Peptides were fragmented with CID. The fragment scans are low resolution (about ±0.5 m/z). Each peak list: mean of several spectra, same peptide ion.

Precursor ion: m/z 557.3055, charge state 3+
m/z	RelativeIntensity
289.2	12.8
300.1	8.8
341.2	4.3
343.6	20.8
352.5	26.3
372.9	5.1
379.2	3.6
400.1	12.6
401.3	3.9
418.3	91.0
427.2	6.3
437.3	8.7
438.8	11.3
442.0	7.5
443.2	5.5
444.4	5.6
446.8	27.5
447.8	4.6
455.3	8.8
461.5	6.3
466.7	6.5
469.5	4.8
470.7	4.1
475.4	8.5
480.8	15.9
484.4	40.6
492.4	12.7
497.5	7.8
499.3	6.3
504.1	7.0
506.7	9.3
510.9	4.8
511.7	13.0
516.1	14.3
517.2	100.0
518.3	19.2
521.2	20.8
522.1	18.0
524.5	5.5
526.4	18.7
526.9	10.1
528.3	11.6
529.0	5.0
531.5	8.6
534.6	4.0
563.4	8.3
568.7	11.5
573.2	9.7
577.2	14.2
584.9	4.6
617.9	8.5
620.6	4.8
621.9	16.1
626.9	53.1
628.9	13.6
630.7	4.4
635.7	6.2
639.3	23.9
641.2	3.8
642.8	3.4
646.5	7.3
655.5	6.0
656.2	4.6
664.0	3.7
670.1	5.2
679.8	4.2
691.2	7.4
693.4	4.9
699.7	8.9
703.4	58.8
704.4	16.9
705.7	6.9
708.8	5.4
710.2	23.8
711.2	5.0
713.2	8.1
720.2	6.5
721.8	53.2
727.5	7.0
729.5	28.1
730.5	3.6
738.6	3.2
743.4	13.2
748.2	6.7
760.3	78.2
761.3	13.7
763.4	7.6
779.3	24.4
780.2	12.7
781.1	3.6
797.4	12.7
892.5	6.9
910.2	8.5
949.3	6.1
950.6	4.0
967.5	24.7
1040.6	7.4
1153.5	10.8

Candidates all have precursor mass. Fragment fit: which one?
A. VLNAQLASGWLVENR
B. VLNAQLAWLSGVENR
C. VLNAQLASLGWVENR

C

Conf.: near certain, 99%
Ions assigned:
y4	517.2
y3	418.3
y6	760.3
y5	703.4
b12^2	626.9
b10^2	484.4
y13^2	729.5
b9-H2O^2	446.8
b10	967.5
b6	639.3
b7	710.2
y4 M+1	518.3
b5	526.4
y5 M+1	704.4
y8^2	480.8
y9^2	516.1
b11^2	577.2
y6 M+1	761.3
y2	289.2
b8	797.4
y3-H2O	400.1
b11	1153.5
y10^2	573.2
y7^2	437.3
b12-H2O^2	617.9
b10-H2O^2	475.4
b7 M+1	711.2
y3-H2O M+1	401.3